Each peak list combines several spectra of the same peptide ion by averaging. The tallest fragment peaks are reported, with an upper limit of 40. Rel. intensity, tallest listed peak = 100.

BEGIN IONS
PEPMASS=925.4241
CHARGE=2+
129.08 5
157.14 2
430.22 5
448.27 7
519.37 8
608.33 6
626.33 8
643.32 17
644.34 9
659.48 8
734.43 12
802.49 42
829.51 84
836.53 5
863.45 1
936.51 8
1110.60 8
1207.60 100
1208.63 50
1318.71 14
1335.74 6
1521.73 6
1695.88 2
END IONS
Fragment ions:
1207.60,y13
1208.63,y13 iso1
643.32,b7
1318.71,y14-NH3
734.43,y8
644.34,b7 iso1
519.37,y5
1110.60,y12
659.48,y7-H2O or y14-H2O(2+)
626.33,b7-NH3
936.51,y10
448.27,y4
1521.73,y16
1335.74,y14
430.22,y4-H2O
129.08,y1-H2O
1695.88,y18
Top candidate: GPSSGEQPSSTTGSAASDVK (fairly high)
Modifications: none
Bonds covered: 9 of 19
Order not fixed by the main ion series: G1-P2, G5-E6, G13-A15, S17-K20

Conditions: The sample under study is from Zea mays. The experiment used HCD for fragmentation. Low-resolution MS/MS; allow 0.5 m/z on fragment masses.